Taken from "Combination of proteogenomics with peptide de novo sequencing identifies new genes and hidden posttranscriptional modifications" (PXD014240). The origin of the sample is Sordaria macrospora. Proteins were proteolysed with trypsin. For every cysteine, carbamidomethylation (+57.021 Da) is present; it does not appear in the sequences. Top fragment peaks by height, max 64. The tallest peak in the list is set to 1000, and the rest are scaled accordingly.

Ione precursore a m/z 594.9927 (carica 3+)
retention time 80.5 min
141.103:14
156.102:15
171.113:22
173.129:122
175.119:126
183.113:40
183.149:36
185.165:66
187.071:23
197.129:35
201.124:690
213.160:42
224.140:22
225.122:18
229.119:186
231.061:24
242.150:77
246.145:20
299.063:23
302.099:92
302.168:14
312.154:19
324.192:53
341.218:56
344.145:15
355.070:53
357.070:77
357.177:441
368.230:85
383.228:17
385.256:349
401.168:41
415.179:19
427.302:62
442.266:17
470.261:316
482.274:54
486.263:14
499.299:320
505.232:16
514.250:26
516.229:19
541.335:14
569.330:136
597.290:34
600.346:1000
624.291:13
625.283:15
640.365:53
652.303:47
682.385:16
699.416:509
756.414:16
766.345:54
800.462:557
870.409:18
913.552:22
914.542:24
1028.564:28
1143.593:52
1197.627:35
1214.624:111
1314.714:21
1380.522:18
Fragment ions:
y5	600.346
a2	201.124
y7	800.462
y6	699.416
b3	357.177
y3	385.256
y4	499.299
b4	470.261
b2	229.119
b5	569.330
y1	175.119
int. ADD	302.099
y3-NH3	368.230
int. IQ	242.150
int. LV-CO	185.165
int. QLV	341.218
y4-NH3	482.274
b6	640.365
y10	1143.593
int. LV	213.160
int. VADD	401.168
y9	1028.564
int. DD	231.061
int. AD	187.071
y8	913.552
int. VA	171.113
a4	442.266
y6-NH3	682.385
int. DDL	344.145
a5	541.335
int. TVT	302.168
Rank 1: DIQLVADDLTVTNPIR - firm
Elemental formula: C77H131N21O27
Calculated mass: 1781.9523 Da
Protein: Enolase (SMACR_00379, A0A8S8ZQ61)
Residues: 316-331
Species: Sordaria macrospora
Cleavage: one end was not made by the enzyme